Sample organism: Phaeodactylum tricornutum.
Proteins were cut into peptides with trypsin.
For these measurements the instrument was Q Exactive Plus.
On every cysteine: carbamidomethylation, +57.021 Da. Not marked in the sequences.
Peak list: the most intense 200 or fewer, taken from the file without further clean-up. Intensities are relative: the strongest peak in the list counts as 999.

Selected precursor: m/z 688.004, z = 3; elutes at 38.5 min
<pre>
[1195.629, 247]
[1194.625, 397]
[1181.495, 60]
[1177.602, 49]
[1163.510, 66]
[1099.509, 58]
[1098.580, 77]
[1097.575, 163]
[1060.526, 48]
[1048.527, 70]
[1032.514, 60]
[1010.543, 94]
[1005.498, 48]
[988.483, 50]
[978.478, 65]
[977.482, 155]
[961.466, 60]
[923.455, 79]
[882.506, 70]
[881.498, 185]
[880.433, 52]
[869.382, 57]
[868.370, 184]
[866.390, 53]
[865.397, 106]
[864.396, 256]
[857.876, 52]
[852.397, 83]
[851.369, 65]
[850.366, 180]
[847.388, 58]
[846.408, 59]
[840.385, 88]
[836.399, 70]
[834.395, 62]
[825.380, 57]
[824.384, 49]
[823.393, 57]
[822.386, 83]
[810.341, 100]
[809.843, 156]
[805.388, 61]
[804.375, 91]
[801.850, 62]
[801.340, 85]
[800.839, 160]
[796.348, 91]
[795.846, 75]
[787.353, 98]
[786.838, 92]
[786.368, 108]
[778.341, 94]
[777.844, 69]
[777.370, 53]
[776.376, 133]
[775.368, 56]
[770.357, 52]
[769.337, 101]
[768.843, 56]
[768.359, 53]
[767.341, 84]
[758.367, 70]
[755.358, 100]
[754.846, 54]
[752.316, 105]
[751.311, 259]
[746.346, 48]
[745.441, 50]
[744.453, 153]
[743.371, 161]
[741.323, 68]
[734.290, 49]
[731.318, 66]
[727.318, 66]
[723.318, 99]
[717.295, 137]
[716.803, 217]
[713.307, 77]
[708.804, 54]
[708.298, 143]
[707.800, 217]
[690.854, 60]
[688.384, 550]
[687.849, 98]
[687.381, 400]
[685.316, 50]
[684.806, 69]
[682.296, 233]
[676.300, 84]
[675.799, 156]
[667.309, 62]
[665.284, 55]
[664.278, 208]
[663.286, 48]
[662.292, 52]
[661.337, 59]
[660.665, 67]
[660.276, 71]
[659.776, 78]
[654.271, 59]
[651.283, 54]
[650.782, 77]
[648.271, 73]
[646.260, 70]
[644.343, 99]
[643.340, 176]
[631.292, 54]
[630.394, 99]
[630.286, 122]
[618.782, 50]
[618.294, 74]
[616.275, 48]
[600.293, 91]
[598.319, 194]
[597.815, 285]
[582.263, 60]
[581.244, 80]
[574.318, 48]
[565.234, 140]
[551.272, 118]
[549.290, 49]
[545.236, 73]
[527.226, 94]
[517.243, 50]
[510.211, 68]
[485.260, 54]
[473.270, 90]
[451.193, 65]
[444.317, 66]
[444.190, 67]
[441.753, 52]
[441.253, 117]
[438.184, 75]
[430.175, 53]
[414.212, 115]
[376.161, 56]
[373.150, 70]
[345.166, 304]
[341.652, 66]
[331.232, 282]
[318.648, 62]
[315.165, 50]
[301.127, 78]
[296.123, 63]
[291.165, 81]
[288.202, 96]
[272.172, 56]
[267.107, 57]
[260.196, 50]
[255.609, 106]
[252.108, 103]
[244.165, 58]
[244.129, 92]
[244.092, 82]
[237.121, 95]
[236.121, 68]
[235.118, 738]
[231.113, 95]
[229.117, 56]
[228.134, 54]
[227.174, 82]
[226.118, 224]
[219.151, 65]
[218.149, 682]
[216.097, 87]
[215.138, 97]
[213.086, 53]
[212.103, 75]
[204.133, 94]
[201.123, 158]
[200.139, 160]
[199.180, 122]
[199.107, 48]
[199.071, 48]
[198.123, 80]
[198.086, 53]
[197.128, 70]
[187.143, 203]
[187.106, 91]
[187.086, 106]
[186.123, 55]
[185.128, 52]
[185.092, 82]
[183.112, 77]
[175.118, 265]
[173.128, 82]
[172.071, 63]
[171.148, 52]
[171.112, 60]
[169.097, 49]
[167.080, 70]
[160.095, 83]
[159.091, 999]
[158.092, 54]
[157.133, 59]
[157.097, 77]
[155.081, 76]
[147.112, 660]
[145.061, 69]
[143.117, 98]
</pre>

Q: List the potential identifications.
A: HPQM(+15.99)ATWPSEHNWIIAK [secure, 99%]

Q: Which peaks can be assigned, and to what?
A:
immonium W 159.09
b2 235.12
y2 218.15
y1 147.11
y10 1194.63
b3-H2O 345.17
y10²⁺ 597.82
y3 331.23
int. PSEHNW 751.31
y10 isotope 1195.63
b6 682.30
int. PQ 226.12
b12²⁺ 716.80
b12-H2O²⁺ 707.80
b6-H2O 664.28
y10²⁺ isotope 598.32
y7 881.50
b7 868.37
b7-H2O 850.37
y9 1097.58
b13-H2O²⁺ 800.84
y2-H2O 200.14
y2-NH3 201.12
b13²⁺ 809.84
b12-H2O²⁺ isotope 708.30
int. PSEHN 565.23
int. II-CO 199.18
int. HNWI 551.27
y7²⁺ 441.25
int. NWI 414.21
b4²⁺ 255.61
int. PSEHNW isotope 752.32
int. HN 252.11
b13²⁺ isotope 810.34
y5 630.39
y8 1010.54
b7-CH4SO 804.38
a7 840.39
b13-H2O²⁺ isotope 801.34
immonium W isotope 160.10
int. II 227.17
int. PS 185.09
int. PQ-CO 198.12
b5 581.24
b11²⁺ 659.78
int. NW 301.13
int. PS-CO 157.10
b11-H2O²⁺ 650.78
y9 isotope 1098.58
int. HNW 438.18
b6-CH4SO 618.29
int. PQM(+15.99)AT 545.24
b11²⁺ isotope 660.28
int. PQM(+15.99) 373.15
y7 isotope 882.51
int. PS-H2O 167.08
b4 510.21
b2 isotope 236.12
int. PQM(+15.99)A 444.19
int. PQM(+15.99)ATW 731.32
b6²⁺ 341.65
y4 444.32
y2 isotope 219.15
int. PSEH 451.19
b7-H2O isotope 851.37
y11²⁺ 690.85
b10 1181.50
int. IA-CO 157.13
int. EH 267.11
b6-H2O isotope 665.28
b11-H2O²⁺ isotope 651.28
b12-H2O²⁺ 2nd isotope 708.80
b14-NH3²⁺ 857.88
y7²⁺ isotope 441.75
int. IA 185.13
y10-NH3 1177.60
y9²⁺ 549.29

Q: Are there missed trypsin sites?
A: No.

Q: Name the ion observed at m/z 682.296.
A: The peak at m/z 682.296 comes from b6, that is, the first 6 residues (HPQMAT), charge 1+.

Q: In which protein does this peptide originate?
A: CREG-like beta-barrel domain-containing protein (PTTT1_LOCUS20271, A0A8J9TKR9), residues 34 to 50.

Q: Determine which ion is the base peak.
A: m/z 159.091 is identified as immonium W, representing the immonium ion of tryptophan.